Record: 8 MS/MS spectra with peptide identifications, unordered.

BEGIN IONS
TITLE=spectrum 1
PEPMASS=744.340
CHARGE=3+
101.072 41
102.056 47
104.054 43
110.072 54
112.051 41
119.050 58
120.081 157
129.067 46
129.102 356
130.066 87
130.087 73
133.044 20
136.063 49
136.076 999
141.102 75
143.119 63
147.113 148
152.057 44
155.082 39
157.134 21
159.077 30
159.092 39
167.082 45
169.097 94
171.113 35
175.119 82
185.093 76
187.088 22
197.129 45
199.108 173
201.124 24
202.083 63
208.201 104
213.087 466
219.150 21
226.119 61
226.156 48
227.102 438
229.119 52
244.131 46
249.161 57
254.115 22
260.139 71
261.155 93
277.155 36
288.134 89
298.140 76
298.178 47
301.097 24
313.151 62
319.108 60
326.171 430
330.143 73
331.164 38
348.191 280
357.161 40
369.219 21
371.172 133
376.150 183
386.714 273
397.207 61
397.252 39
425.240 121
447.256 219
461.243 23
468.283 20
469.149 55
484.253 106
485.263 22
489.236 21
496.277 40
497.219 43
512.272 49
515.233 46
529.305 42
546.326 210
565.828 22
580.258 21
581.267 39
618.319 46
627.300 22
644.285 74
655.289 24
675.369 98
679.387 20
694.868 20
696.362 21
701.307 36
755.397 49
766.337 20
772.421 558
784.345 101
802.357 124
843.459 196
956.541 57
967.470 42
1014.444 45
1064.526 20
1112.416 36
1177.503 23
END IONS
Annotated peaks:
147.11,y1 +K
261.16,y2 +N
348.19,y3 +S
447.26,y4 +V
546.33,y5 +V
675.37,y6 +E
772.42,y7 +P
386.71,y7++
843.46,y8 +A
956.54,y9 +L
288.13,b2 +TW
469.15,b3 +T[Phospho]
1112.42,b9
129.10,y1-H2O
130.09,y1-NH3
244.13,y2-NH3
331.16,y3-NH3
755.40,y7-NH3
371.17,b3-H3PO4
484.25,b4-H3PO4
644.29,b5-H3PO4
701.31,b6-H3PO4
802.36,b7-H3PO4
1014.44,b9-H3PO4
1177.50,b10-H3PO4
260.14,a2
141.10,internal AP-CO
159.08,internal GT
169.10,internal AP
171.11,internal TP-CO
185.09,internal PD-CO
199.11,internal TP
201.12,internal EV-CO
202.08,internal SN
213.09,internal PD
227.10,internal PE
229.12,internal EV
249.16,internal YL-CO
277.16,internal YL
298.14,internal APE
301.10,internal C[Carbamidomethyl]GT-H2O
319.11,internal C[Carbamidomethyl]GT
326.17,internal PEV
376.15,internal PDY
397.21,internal APEV
425.24,internal PEVV
489.24,internal PDYL
512.27,internal PEVVS
102.06,immonium E
133.04,immonium C(cam)
136.08,immonium Y
159.09,immonium W
Putative peptide: TWT[Phospho]LC[Carbamidomethyl]GTPDYLAPEVVSNK (confidence 85%); alternatively TWTLC[Carbamidomethyl]GT[Phospho]PDYLAPEVVSNK (confidence 10%); alternatively T[Phospho]WTLC[Carbamidomethyl]GTPDYLAPEVVSNK (confidence 5%)
These differ only in where the modification sits.
Source protein: cAMP-dependent protein kinase (pkac-1, Q3Y3Z2); Residues: 377-395; Protein's organism: Neurospora crassa; Observed mass: 2229.998 Da; Order taken from the database: T1-W2, L4-D9

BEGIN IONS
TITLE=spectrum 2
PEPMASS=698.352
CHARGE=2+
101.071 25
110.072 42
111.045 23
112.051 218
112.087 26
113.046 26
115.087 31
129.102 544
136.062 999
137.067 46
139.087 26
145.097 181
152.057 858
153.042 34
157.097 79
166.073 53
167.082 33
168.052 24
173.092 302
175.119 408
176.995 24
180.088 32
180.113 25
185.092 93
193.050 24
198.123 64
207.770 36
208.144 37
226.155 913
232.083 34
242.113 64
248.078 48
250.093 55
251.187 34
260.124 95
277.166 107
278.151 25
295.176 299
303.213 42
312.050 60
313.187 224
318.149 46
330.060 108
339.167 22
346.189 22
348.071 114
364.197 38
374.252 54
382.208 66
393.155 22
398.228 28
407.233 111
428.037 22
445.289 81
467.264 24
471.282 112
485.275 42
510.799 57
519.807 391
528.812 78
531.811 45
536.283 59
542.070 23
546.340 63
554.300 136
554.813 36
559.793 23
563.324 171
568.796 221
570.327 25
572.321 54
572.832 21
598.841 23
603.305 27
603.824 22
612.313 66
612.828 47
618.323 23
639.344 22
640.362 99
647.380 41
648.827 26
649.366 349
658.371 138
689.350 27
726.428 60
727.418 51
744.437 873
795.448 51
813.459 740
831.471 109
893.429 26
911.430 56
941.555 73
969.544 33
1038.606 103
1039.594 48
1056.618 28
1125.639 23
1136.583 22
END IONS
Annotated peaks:
175.12,y1 +R
303.21,y2 +K
374.25,y3 +A
445.29,y4 +A
546.34,y5 +T
647.38,y6 +T
744.44,y7 +P
911.43,y8 +S[Phospho]
1136.58,y10 +PK
568.80,y10++
612.31,y11++ +S
173.09,b2 +TA
260.12,b3 +S
485.28,b5 +PK
726.43,y7-H2O
727.42,y7-NH3
813.46,y8-H3PO4
893.43,y8-H2O
407.23,y8-H3PO4++
941.56,y9-H3PO4
471.28,y9-H3PO4++
1038.61,y10-H3PO4
519.81,y10-H3PO4++
559.79,y10-H2O++
1125.64,y11-H3PO4
563.32,y11-H3PO4++
603.31,y11-H2O++
598.84,y12-H3PO4++
242.11,b3-H2O
339.17,b4-H2O
467.26,b5-H2O
554.30,b6-H3PO4
145.10,a2
649.37,p-H3PO4++
689.35,p-H2O++
157.10,internal SP-CO
167.08,internal SP-H2O
185.09,internal SP
226.16,internal PK
295.18,internal SPK-H2O
313.19,internal SPK
393.16,internal PKS[Phospho]
570.33,internal PTTAAK
112.09,immonium R-NH3
Putative peptide: TASPKS[Phospho]PTTAAKR (confidence 99%)
Source protein: ELK domain-containing protein (NCU04826, Q7S6K9); Residues: 87-99; Protein's organism: Neurospora crassa; Observed mass: 1394.689 Da; Order taken from the database: T1-A2, P4-K5

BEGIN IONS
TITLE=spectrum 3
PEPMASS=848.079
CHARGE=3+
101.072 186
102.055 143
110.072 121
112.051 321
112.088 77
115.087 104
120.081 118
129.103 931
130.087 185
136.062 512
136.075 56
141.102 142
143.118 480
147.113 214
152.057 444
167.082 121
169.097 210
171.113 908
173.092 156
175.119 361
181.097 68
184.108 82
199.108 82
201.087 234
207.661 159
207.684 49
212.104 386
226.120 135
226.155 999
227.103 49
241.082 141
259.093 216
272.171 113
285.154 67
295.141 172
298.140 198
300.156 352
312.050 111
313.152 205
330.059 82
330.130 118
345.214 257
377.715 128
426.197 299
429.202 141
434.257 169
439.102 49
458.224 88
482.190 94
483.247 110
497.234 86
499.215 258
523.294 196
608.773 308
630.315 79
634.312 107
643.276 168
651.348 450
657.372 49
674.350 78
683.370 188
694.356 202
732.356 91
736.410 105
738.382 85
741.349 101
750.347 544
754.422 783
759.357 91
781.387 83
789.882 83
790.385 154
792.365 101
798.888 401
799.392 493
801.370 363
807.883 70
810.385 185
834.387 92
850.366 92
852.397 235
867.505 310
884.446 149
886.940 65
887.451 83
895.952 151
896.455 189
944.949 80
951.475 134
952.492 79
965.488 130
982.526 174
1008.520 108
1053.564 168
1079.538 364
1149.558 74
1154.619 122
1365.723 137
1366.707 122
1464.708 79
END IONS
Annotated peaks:
147.11,y1 +K
345.21,y3 +PT
852.40,y7
965.49,y8 +L
483.25,y8++
732.36,y13++
944.95,y17++
171.11,b2 +VA
300.16,b3 +E
429.20,b4 +E
951.48,b9
1079.54,b10 +Q
129.10,y1-H2O
130.09,y1-NH3
657.37,y6-H3PO4
754.42,y7-H3PO4
834.39,y7-H2O
377.72,y7-H3PO4++
867.51,y8-H3PO4
434.26,y8-H3PO4++
982.53,y9-H3PO4
1053.56,y10-H3PO4
1154.62,y11-H3PO4
1365.72,y13-H3PO4
683.37,y13-H3PO4++
895.95,y17-H3PO4++
1008.52,y19-H3PO4++
1149.56,b22-H3PO4++
143.12,a2
295.14,internal PNT-H2O
298.14,internal PAE
313.15,internal PNT
330.13,internal AEE
426.20,internal PAEQ
499.22,internal PNTAD
651.35,internal PKPAEQ
101.07,immonium Q
102.06,immonium E
112.09,immonium R-NH3
896.46,y17-H3PO4++ iso1
Putative peptide: VAEEPKPAEQPNTADLPSRS[Phospho]PTK (confidence 85%); alternatively VAEEPKPAEQPNTADLPS[Phospho]RSPTK (confidence 10%)
These differ only in where the modification sits.
Source protein: DUF4045 domain-containing protein (NCU00219, Q7RXK8); Residues: 914-936; Protein's organism: Neurospora crassa; Observed mass: 2541.215 Da; Order taken from the database: V1-A2, P5-K6, P7-E9, P11-D15, P17-S20, P21-T22

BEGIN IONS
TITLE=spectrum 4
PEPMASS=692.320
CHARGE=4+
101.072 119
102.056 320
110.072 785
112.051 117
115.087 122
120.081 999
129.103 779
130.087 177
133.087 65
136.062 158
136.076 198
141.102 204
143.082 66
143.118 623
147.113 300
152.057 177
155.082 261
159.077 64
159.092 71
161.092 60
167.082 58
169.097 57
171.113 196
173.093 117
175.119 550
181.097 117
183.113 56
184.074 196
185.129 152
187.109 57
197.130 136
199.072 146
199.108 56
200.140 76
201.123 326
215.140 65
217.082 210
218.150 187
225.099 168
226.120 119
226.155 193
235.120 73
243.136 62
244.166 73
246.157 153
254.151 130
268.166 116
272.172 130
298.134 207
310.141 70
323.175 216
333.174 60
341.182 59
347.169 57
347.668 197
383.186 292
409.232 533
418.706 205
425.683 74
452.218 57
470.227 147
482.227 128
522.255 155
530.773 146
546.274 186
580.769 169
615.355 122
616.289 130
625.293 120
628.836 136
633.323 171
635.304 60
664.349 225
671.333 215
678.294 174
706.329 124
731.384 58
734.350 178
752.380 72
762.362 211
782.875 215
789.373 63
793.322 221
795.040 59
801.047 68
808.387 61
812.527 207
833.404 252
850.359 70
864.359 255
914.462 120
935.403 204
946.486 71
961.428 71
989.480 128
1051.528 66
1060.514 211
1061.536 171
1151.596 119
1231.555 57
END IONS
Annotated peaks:
147.11,y1 +K
218.15,y2 +A
333.17,y3 +D
678.29,y6 +SEE
793.32,y7 +D
864.36,y8 +A
935.40,y9 +A
850.36,b6
425.68,b6++
482.23,b7++ +L
625.29,b10++ +QSA
129.10,y1-H2O
130.09,y1-NH3
200.14,y2-H2O
201.12,y2-NH3
752.38,b6-H3PO4
580.77,b9-H2O++
1151.60,b10-H3PO4
1231.56,b10-H2O
616.29,b10-H2O++
226.12,internal APG
254.15,internal PGV
341.18,internal PGVS
470.23,internal PGVSE
101.07,immonium Q
102.06,immonium E
110.07,immonium H
120.08,immonium F
Putative peptide: RHS[Phospho]FLELQSAPGVSELAADSEEDAK (confidence 90%)
Source protein: BTB domain-containing protein (NCU08847, V5INL1); Residues: 379-403; Protein's organism: Neurospora crassa; Observed mass: 2765.251 Da; Order taken from the database: R1-E6, Q8-A10, P11-L16, S20-E22

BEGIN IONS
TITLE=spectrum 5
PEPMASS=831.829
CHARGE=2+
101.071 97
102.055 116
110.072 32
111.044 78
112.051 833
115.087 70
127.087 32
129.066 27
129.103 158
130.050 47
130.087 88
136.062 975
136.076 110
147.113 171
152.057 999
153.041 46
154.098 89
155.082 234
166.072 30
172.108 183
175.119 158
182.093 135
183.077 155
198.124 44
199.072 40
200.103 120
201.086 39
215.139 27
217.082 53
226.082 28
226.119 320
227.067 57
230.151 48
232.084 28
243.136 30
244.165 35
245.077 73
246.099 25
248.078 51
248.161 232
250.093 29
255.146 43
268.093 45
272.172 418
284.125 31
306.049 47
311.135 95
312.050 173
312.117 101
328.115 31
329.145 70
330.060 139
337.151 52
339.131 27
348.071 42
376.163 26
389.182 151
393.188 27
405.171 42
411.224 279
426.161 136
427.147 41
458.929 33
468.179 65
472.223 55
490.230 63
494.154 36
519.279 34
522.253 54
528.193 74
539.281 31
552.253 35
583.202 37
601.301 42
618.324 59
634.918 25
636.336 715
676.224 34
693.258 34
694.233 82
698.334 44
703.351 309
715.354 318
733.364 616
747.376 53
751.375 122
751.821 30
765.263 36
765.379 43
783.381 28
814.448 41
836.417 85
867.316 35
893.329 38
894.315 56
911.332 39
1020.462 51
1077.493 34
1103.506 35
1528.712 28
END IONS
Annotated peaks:
147.11,y1 +K
248.16,y2 +T
411.22,y3 +Y
539.28,y4 +Q
636.34,y5 +P
765.38,y6 +E
836.42,y7 +A
200.10,b2 +QA
329.15,b3 +E
129.10,y1-H2O
130.09,y1-NH3
230.15,y2-H2O
522.25,y4-NH3
618.32,y5-H2O
1020.46,y9-H3PO4
182.09,b2-H2O
183.08,b2-NH3
311.14,b3-H2O
312.12,b3-NH3
426.16,b4-H2O
427.15,b4-NH3
528.19,b5-NH3
101.07,a1
172.11,a2
389.18,internal PQY
490.23,internal PQYT
102.06,immonium E
136.08,immonium Y
Putative peptide: QAEDTS[Phospho]DAEPQYTK (confidence 95%)
Source protein: Putative RNA polymerase II transcriptional coactivator (80A10.210, Q872F4); Residues: 7-20; Protein's organism: Neurospora crassa; Observed mass: 1661.643 Da; Order taken from the database: Q1-A2, D4-D7

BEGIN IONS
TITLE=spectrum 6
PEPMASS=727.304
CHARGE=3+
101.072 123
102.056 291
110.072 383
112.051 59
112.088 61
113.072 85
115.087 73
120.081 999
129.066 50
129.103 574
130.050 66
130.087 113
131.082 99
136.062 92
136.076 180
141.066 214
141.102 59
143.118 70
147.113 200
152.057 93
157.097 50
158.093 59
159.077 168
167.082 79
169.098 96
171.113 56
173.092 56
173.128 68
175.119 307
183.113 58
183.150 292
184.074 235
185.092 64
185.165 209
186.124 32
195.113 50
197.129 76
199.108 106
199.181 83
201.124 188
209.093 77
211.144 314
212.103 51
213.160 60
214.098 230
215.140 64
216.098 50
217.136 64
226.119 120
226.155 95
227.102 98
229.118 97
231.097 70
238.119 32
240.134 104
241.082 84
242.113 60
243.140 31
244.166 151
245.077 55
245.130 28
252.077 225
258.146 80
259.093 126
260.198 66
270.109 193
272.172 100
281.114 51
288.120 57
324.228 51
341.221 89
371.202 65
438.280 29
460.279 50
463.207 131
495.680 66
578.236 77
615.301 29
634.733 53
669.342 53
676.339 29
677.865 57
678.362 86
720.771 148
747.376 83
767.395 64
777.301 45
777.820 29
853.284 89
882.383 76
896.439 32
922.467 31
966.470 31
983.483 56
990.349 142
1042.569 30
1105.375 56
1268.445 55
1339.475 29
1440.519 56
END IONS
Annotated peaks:
175.12,y1 +R
463.21,y3 +C[Carbamidomethyl]Q
578.24,y4 +D
853.28,y6 +C[Carbamidomethyl]D
990.35,y7 +H
495.68,y7++
1105.38,y8 +D
1268.45,y9 +Y
634.73,y9++
1339.48,y10 +A
1440.52,y11 +T
720.77,y11++
777.30,y12++ +L
882.38,y14++ +PL
159.08,b2 +GT
288.12,b3 +E
158.09,y1-NH3
141.07,b2-H2O
270.11,b3-H2O
131.08,a2
324.23,internal PLL
101.07,immonium Q
102.06,immonium E
110.07,immonium H
112.09,immonium R-NH3
136.08,immonium Y
Putative peptide: GTEEPLLTAYDHC[Carbamidomethyl]DDC[Carbamidomethyl]QR (confidence 99%)
Source protein: DUF636 domain-containing protein (NCU01424, Q1K6L7); Residues: 18-35; Protein's organism: Neurospora crassa; Observed mass: 2178.890 Da; Order taken from the database: G1-T2, P5-L6, C13-D14, C16-Q17

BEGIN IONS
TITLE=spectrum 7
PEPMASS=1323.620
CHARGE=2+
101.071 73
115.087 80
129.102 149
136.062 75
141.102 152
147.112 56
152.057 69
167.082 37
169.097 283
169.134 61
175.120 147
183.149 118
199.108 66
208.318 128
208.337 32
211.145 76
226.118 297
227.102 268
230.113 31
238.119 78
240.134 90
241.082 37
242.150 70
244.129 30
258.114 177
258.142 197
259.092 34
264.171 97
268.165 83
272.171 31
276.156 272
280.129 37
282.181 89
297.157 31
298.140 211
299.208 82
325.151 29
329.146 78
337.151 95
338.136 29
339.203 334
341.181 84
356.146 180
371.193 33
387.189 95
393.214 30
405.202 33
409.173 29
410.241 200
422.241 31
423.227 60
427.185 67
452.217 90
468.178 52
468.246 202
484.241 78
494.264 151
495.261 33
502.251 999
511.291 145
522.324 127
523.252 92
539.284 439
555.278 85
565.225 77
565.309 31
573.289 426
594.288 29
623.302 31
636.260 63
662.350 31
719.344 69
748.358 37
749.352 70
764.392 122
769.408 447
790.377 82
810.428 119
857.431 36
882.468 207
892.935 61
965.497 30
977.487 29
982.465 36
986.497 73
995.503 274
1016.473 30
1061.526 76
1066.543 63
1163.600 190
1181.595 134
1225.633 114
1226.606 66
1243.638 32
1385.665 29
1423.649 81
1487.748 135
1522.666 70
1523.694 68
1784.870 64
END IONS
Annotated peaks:
147.11,y1 +K
276.16,y2 +E
405.20,y3 +E
502.25,y4 +P
573.29,y5 +A
769.41,y7 +PV
995.50,y9 +PE
1066.54,y10 +A
1163.60,y11 +P
169.10,b2 +AP
282.18,b3 +L
410.24,b4 +Q
539.28,b5 +E
764.39,b7 +PQ
1061.53,b10 +PEA
129.10,y1-H2O
258.14,y2-H2O
387.19,y3-H2O
484.24,y4-H2O
555.28,y5-H2O
977.49,y9-H2O
1487.75,y15-H3PO4
1784.87,y18-H3PO4
892.94,y18-H3PO4++
264.17,b3-H2O
393.21,b4-NH3
1385.67,b14-H3PO4
141.10,a2
511.29,a5
183.15,internal PL-CO
199.11,internal EP-CO
211.15,internal PL
226.12,internal PQ
227.10,internal EP
241.08,internal EE-H2O
242.15,internal LQ
259.09,internal EE
268.17,internal PVA
280.13,internal PEA-H2O
298.14,internal PEA
338.14,internal PEE-H2O
339.20,internal PLQ
356.15,internal PEE
371.19,internal LQE
423.23,internal PEPV
427.19,internal APEE
452.22,internal EPQP
468.25,internal PLQE
494.26,internal PEPVA
523.25,internal PQPEA
623.30,internal PVAPEE
101.07,immonium Q
Putative peptide: APLQEPQPEAPSAS[Phospho]PAPEPVAPEEK (confidence 85%); alternatively APLQEPQPEAPS[Phospho]ASPAPEPVAPEEK (confidence 15%)
These differ only in where the modification sits.
Source protein: SAP domain-containing protein (NCU07731, Q7S8Q9); Residues: 105-129; Protein's organism: Neurospora crassa; Observed mass: 2645.225 Da; Order taken from the database: A1-P2, P6-Q7, P8-A10, P11-S14, P17-E18, P19-V20

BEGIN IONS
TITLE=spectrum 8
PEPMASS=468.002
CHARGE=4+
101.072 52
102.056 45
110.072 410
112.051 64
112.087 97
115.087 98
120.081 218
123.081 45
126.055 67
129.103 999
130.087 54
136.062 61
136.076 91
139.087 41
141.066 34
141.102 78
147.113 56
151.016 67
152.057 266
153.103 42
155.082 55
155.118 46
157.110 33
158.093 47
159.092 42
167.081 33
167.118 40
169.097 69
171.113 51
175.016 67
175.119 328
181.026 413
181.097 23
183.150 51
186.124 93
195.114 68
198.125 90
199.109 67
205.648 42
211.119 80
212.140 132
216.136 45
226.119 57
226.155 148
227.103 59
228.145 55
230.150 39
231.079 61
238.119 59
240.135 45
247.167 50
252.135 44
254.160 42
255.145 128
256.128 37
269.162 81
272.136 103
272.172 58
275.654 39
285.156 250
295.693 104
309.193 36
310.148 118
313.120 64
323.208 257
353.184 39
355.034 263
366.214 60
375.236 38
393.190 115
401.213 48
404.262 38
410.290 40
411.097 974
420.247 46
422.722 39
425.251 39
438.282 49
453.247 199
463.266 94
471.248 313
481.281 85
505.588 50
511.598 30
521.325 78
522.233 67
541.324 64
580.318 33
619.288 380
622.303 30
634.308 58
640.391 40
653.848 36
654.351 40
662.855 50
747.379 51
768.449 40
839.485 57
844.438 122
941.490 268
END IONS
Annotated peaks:
175.12,y1 +R
404.26,y3 +TK
541.32,y4 +H
640.39,y5 +V
768.45,y6 +Q
839.49,y7 +A
420.25,y7++
228.15,b2 +AR
438.28,b4 +PI
619.29,b5 +T[Phospho]
310.15,b5++
157.11,y1-H2O
158.09,y1-NH3
211.12,b2-NH3
521.33,b5-H3PO4
410.29,a4
101.07,immonium Q
110.07,immonium H
112.09,immonium R-NH3
Putative peptide: ARPIT[Phospho]PTNVAQVHTKR (confidence 90%); alternatively ARPITPT[Phospho]NVAQVHTKR (confidence 5%)
These differ only in where the modification sits.
Source protein: Uncharacterized protein (NCU02120, Q7SCY4); Residues: 54-69; Protein's organism: Neurospora crassa; Observed mass: 1867.979 Da; Order taken from the database: A1-R2, P3-I4, P6-V9, T14-K15

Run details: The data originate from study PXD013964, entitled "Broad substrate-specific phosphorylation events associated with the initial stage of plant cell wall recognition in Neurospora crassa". Sample origin: Neurospora crassa. Digested with trypsin. Data acquired on Q Exactive.